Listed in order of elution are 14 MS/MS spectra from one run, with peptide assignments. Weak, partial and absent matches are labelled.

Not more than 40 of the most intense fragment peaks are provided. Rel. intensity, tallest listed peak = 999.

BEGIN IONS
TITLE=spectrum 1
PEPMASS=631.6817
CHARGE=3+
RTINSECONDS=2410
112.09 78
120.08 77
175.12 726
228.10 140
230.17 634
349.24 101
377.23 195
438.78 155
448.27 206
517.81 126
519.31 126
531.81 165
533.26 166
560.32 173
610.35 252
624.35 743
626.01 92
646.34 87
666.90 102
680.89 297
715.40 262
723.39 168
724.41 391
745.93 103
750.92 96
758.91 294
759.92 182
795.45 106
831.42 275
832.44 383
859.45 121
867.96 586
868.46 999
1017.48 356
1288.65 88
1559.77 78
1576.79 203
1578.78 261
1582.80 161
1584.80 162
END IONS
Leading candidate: (tmt)-FAAK(tmt)GEGQLSAAER, probability 99%
Formula: C77[13C]8H139N21[15N]2O25
Precursor error: -15.2 ppm
Cleavages seen: 12 of 13
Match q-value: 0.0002
Precursor neutral mass: 1892.023 Da
Assigned peaks:
immonium R-NH3	112.09
immonium F	120.08
y1	175.12
cleaved tag	230.17
a1	349.24
b1	377.23
b4²⁺	438.78
b2	448.27
b3	519.31
b6²⁺	531.81
y5	533.26
b7²⁺	560.32
b8²⁺	624.35
parent-NH3³⁺	626.01
y6	646.34
b9²⁺	680.89
b10-H2O²⁺	715.40
y12²⁺	723.39
b10²⁺	724.41
b11-H2O²⁺	750.92
y13²⁺	758.91
b11²⁺	759.92
b12²⁺	795.45
y8	831.42
y10	1017.48

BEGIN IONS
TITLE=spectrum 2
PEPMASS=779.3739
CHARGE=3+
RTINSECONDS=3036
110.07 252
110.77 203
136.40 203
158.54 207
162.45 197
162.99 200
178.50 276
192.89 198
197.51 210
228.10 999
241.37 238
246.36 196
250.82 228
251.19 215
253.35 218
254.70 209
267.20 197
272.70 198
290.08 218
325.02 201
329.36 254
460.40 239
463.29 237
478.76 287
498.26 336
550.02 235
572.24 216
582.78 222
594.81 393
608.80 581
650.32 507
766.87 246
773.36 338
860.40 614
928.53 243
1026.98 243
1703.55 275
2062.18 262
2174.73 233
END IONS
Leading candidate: (tmt)-RAQELEMEM(ox)LSSTSPPER, probability 55%; alternatively (tmt)-RAQELEM(ox)EMLSSTSPPER, probability 5%; alternatively another sequence or form, probability 40%
These differ only in where the modification sits.
Precursor neutral mass: 2335.100 Da
Assigned peaks, assuming the first:
b6²⁺	478.76
y4	498.26
b8²⁺	608.80
y8	860.40

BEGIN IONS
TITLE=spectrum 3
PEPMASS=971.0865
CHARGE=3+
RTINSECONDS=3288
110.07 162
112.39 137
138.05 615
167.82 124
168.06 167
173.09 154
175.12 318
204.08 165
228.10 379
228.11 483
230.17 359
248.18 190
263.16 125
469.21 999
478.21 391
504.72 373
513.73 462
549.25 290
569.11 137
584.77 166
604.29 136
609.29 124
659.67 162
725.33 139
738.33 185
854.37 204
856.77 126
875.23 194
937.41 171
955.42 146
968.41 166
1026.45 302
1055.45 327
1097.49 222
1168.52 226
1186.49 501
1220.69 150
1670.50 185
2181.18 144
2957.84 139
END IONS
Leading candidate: (tmt)-HDNEETAAAAEGSNVMSTEEATFDR, probability 90%
Formula: C115[13C]4H184N33[15N]O49S
Precursor error: -13.7 ppm
Cleavages seen: 12 of 24
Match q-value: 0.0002
Precursor neutral mass: 2910.238 Da
Assigned peaks:
immonium H	110.07
internal TA	173.09
y1	175.12
cleaved tag	230.17
b6-H2O²⁺	469.21
b6²⁺	478.21
b7-H2O²⁺	504.72
b7²⁺	513.73
b8²⁺	549.25
b9²⁺	584.77
y5	609.29
b4	725.33
y6	738.33
b5	854.37
b6-H2O	937.41
b6	955.42
y8	968.41
b7	1026.45
y9	1055.45
b8	1097.49
b9	1168.52
y10	1186.49

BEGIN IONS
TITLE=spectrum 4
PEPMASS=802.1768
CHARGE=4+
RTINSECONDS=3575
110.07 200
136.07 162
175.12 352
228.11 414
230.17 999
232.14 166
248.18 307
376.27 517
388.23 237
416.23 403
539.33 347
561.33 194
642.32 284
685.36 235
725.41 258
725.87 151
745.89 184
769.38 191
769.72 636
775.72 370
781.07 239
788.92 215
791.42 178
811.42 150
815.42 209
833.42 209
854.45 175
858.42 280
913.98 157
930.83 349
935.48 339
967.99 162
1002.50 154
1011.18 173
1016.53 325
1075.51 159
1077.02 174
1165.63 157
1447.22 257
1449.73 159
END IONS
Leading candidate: (tmt)-GEPATLNC(cam)K(tmt)AEGRPTPTIEWYK(tmt), probability 90%
Formula: C135[13C]12H232N33[15N]3O41S
Precursor error: -13.4 ppm
Cleavages seen: 8 of 21
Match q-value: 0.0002
Precursor neutral mass: 3204.678 Da
Assigned peaks:
immonium Y	136.07
cleaved tag	230.17
y1	376.27
a2	388.23
b2	416.23
y2	539.33
b5	685.36
y3	725.41
y11²⁺	788.92
b11²⁺	815.42
y4	854.45
y20³⁺	930.83
y7	1165.63

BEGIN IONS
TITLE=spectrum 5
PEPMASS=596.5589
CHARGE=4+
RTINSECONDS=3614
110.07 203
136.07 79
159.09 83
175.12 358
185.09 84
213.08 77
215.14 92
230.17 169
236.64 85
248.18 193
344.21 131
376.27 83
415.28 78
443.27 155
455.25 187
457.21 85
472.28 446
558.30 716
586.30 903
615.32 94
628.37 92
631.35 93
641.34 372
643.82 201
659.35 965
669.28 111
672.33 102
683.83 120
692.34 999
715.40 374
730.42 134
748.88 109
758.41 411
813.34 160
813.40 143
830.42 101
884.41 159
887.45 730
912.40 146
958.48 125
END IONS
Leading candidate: (tmt)-NVDTVEIPDGRQDSGVPSLR, probability 99%
Formula: C97[13C]4H168N29[15N]O36
Precursor error: -11.6 ppm
Cleavages seen: 15 of 19
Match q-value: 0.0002
Precursor neutral mass: 2382.206 Da
Assigned peaks:
y1	175.12
internal PS	185.09
internal PD	213.08
cleaved tag	230.17
y4²⁺	236.64
b1	344.21
a2	415.28
b2	443.27
y4-NH3	455.25
internal DGRQ	457.21
y4	472.28
b3	558.30
y11²⁺	586.30
y6	628.37
a4	631.35
b4-H2O	641.34
y12²⁺	643.82
b4	659.35
internal PDGRQD	669.28
y13-NH3²⁺	683.83
y13²⁺	692.34
y7	715.40
a5	730.42
y14²⁺	748.88
b5	758.41
y15²⁺	813.40
y8	830.42
b6	887.45
y9	958.48

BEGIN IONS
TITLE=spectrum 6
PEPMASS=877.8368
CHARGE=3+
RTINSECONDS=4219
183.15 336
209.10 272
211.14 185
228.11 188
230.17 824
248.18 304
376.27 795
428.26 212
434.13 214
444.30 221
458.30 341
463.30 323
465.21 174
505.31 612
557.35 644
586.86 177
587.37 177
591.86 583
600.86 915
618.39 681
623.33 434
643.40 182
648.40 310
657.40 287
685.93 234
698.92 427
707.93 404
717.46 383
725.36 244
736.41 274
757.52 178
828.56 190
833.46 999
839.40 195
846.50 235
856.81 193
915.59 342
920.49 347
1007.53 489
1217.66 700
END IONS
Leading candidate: (tmt)-K(tmt)GLASPTSITPISSPLC(cam)SK(tmt), probability 99%
Formula: C108[13C]12H206N25[15N]3O34S
Precursor error: -15.2 ppm
Cleavages seen: 14 of 18
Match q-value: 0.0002
Precursor neutral mass: 2630.489 Da
Assigned peaks:
internal PI-CO	183.15
internal PI	211.14
cleaved tag	230.17
y1	376.27
b5²⁺	458.30
y2	463.30
b7²⁺	557.35
b8-H2O²⁺	591.86
b8²⁺	600.86
y3	623.33
b9-H2O²⁺	648.40
b9²⁺	657.40
b10-H2O²⁺	698.92
b10²⁺	707.93
y4	736.41
b3	757.52
b4	828.56
y5	833.46
b5	915.59
y6	920.49
y7	1007.53
y9	1217.66

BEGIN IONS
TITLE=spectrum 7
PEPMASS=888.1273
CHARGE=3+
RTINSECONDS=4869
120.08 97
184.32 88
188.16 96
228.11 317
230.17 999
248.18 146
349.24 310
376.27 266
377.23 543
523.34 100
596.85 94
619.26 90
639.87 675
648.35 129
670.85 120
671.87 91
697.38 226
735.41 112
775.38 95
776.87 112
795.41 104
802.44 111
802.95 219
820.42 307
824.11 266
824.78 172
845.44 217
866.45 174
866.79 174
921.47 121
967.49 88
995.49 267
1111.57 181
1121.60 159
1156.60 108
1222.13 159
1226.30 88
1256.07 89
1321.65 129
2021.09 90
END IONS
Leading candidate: (tmt)-FPSSFAEPLDK(tmt)GEM(ox)EFK(tmt), probability 99%
Formula: C114[13C]12H191N22[15N]3O35S
Precursor error: -13.8 ppm
Cleavages seen: 8 of 16
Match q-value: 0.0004
Precursor neutral mass: 2661.360 Da
Assigned peaks:
immonium F	120.08
cleaved tag	230.17
a1	349.24
y1	376.27
b1	377.23
y2	523.34
internal PSSFAE	619.26
y7-CH4SO²⁺	639.87
b4	648.35
y7²⁺	671.87
y4-CH4SO	735.41
b5	795.41
b6	866.45
parent-CH4SO³⁺	866.79
y6-CH4SO	921.47
a7	967.49
b7	995.49

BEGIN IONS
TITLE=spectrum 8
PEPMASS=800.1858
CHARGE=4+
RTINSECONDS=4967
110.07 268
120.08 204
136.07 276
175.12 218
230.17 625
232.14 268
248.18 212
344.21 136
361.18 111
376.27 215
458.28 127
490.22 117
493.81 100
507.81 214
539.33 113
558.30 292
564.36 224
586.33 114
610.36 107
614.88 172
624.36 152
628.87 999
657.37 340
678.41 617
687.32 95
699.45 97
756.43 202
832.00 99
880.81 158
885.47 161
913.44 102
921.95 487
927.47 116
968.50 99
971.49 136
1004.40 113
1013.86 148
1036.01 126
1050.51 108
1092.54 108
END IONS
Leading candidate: (tmt)-NVDK(tmt)VLEVPPIVYLRQEQEEEGR, probability 99%
Formula: C136[13C]8H235N35[15N]2O44
Precursor error: -11.1 ppm
Cleavages seen: 13 of 22
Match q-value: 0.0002
Precursor neutral mass: 3196.714 Da
Assigned peaks:
immonium Y	136.07
y1	175.12
cleaved tag	230.17
y2	232.14
b1	344.21
y3	361.18
b4²⁺	458.28
y4	490.22
b5²⁺	507.81
b3	558.30
b6²⁺	564.36
b7²⁺	628.87
b8²⁺	678.41
internal K(tmt)VLE	699.45
b11²⁺	832.00
y20³⁺	880.81
y15-NH3²⁺	913.44
y15²⁺	921.95
y16²⁺	971.49
y8	1004.40
y17²⁺	1036.01
y18²⁺	1092.54

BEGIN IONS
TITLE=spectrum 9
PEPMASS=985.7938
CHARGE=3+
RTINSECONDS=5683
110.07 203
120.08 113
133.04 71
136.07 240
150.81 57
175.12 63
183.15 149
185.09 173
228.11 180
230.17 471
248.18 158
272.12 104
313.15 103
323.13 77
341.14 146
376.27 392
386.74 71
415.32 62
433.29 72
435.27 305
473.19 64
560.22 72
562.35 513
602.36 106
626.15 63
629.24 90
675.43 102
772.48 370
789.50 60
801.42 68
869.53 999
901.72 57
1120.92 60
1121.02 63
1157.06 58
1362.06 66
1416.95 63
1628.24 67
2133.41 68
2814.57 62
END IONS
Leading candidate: (ac)-AASSNSSLSGSSVSSDAEEYQPPIWK(tmt), probability 90%
Formula: C124[13C]4H196N31[15N]O48
Precursor error: -13.1 ppm
Cleavages seen: 9 of 25
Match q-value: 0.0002
Precursor neutral mass: 2954.360 Da
Assigned peaks:
immonium Y	136.07
b2	185.09
cleaved tag	230.17
b3	272.12
b4-H2O	341.14
y1	376.27
y4²⁺	386.74
y5²⁺	435.27
b5	473.19
b6	560.22
y2	562.35
b7-H2O	629.24
y3	675.43
y4	772.48
y5	869.53

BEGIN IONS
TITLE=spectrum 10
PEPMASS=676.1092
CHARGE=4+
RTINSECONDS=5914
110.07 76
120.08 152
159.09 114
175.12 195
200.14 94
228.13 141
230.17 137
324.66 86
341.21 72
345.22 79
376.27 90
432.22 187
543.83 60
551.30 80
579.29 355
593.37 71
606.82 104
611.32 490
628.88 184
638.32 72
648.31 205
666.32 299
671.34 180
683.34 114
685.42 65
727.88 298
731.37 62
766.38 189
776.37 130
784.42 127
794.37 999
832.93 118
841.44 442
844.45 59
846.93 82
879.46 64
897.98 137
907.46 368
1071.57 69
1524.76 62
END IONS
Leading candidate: (tmt)-DSFSQLINLLEEK(tmt)DHEAVR, probability 99%
Formula: C113[13C]8H195N29[15N]2O38
Precursor error: -15.2 ppm
Cleavages seen: 13 of 18
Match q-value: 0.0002
Precursor neutral mass: 2700.408 Da
Assigned peaks:
immonium H	110.07
immonium F	120.08
y1	175.12
internal IN-CO	200.14
internal IN	228.13
cleaved tag	230.17
internal LIN	341.21
y3	345.22
b2	432.22
a3	551.30
b3	579.29
y8²⁺	606.82
y5	611.32
a4	638.32
b4-H2O	648.31
b4	666.32
y9²⁺	671.34
y10²⁺	727.88
a5	766.38
b5-H2O	776.37
y11²⁺	784.42
b5	794.37
y12-NH3²⁺	832.93
y12²⁺	841.44
a6	879.46
y13²⁺	897.98
b6	907.46

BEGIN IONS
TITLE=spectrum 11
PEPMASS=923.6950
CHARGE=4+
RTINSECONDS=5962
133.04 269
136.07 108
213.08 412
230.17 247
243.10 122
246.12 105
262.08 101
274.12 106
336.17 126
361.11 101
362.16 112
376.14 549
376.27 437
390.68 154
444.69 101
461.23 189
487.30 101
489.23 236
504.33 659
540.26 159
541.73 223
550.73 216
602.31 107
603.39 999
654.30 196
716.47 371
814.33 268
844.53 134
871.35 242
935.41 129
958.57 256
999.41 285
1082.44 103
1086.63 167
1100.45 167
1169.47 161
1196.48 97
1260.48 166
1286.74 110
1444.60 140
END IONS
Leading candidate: (tmt)-YM(ox)NC(cam)GQTC(cam)IAPDYILC(cam)EASLQNQIVQK(tmt), probability 99%
Formula: C152[13C]8H257N39[15N]2O50S4
Precursor error: -11.1 ppm
Cleavages seen: 16 of 26
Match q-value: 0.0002
Precursor neutral mass: 3690.751 Da
Assigned peaks:
immonium C(cam)	133.04
immonium Y	136.07
internal PD	213.08
cleaved tag	230.17
internal QN	243.10
internal C(cam)I-CO	246.12
internal M(ox)N	262.08
internal C(cam)I	274.12
internal C(cam)EA	361.11
internal PDY	376.14
y1	376.27
y2-NH3	487.30
internal PDYI	489.23
y2	504.33
b2	540.26
internal PDYIL	602.31
y3	603.39
b3	654.30
y4	716.47
b4	814.33
y5	844.53
b5	871.35
b6-CH4SO	935.41
y6	958.57
b6	999.41
b7-H2O	1082.44
y7	1086.63
b7	1100.45
b8-CH4SO	1196.48
b8	1260.48
y9	1286.74
b10	1444.60

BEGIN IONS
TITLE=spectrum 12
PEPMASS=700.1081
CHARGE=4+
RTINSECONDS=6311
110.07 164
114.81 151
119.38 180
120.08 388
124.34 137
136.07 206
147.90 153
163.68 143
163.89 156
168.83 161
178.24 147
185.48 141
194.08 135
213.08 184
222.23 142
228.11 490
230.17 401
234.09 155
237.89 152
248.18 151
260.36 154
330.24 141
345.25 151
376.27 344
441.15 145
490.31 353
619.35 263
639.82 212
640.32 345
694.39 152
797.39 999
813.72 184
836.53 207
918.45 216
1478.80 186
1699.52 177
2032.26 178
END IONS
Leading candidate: (tmt)-FLSRDVDSEISDLETEIENK(tmt), probability 90%
Formula: C115[13C]8H199N27[15N]2O44
Precursor error: -14.3 ppm
Cleavages seen: 6 of 19
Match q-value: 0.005
Precursor neutral mass: 2796.403 Da
Assigned peaks:
immonium F	120.08
cleaved tag	230.17
y1	376.27
y2	490.31
y3	619.35
b9²⁺	639.82
b12²⁺	797.39
b14²⁺	918.45

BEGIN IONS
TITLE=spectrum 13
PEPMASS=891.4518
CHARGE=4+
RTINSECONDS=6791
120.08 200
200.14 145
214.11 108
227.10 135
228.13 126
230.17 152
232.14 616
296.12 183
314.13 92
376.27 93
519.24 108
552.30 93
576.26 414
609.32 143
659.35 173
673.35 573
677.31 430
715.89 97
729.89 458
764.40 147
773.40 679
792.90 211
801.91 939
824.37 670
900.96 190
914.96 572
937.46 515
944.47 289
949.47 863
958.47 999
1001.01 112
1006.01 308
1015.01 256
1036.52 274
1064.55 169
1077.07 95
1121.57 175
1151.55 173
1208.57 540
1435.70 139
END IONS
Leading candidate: (tmt)-QAERLFENQLSGPESIVNIGDVLFTGTADGR, probability 99%
Formula: C152[13C]4H249N42[15N]O52
Precursor error: -13.6 ppm
Cleavages seen: 20 of 30
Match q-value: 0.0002
Precursor neutral mass: 3561.778 Da
Assigned peaks:
immonium F	120.08
internal NI-CO	200.14
internal VN	214.11
internal PE	227.10
internal NI	228.13
cleaved tag	230.17
y2	232.14
internal PES-H2O	296.12
internal PES	314.13
y5	519.24
b7²⁺	552.30
y6	576.26
b8²⁺	609.32
b9²⁺	673.35
y7	677.31
b10²⁺	729.89
b11-H2O²⁺	764.40
b11²⁺	773.40
b12-H2O²⁺	792.90
b12²⁺	801.91
y8	824.37
b14²⁺	914.96
y9	937.46
b15-H2O²⁺	949.47
b15²⁺	958.47
b16-H2O²⁺	1006.01
b16²⁺	1015.01
y10	1036.52
b17²⁺	1064.55
b18²⁺	1121.57
y11	1151.55
y12	1208.57
y14	1435.70

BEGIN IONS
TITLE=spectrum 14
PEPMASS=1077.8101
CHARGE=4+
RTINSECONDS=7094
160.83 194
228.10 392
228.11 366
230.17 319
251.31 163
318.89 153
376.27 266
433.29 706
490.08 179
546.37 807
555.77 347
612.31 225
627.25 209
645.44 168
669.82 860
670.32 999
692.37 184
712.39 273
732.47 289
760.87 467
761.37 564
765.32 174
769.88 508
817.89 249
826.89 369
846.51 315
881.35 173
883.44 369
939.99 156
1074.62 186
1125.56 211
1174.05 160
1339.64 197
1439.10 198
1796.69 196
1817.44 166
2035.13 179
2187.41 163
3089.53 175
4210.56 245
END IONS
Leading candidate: (tmt)-MIHTPDADLDVTNILQADEPTTLATNTLDLNSVLGK(tmt), probability 90%
Formula: C181[13C]8H313N45[15N]2O64S
Precursor error: -11.6 ppm
Cleavages seen: 15 of 35
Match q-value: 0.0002
Precursor neutral mass: 4307.211 Da
Assigned peaks:
cleaved tag	230.17
y1	376.27
y2	433.29
y3	546.37
b8²⁺	555.77
b9²⁺	612.31
internal PDADLD	627.25
y4	645.44
b10²⁺	669.82
b10²⁺ 13C	670.32
b4	712.39
y5	732.47
b12-H2O²⁺	760.87
b12-H2O²⁺ 13C	761.37
b12²⁺	769.88
b13-H2O²⁺	817.89
b13²⁺	826.89
y6	846.51
b14²⁺	883.44
b15²⁺	939.99
y8	1074.62

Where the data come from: The specimen is from Mus musculus. Conditions of this sample: run type: fraction series; material: striatum; mixed conditions: vehicle + L-dopa and sitagliptin + L-dopa; fraction: fraction 07. Protease for the digest: trypsin. Recorded with HCD fragmentation (instrument: Orbitrap Exploris 240).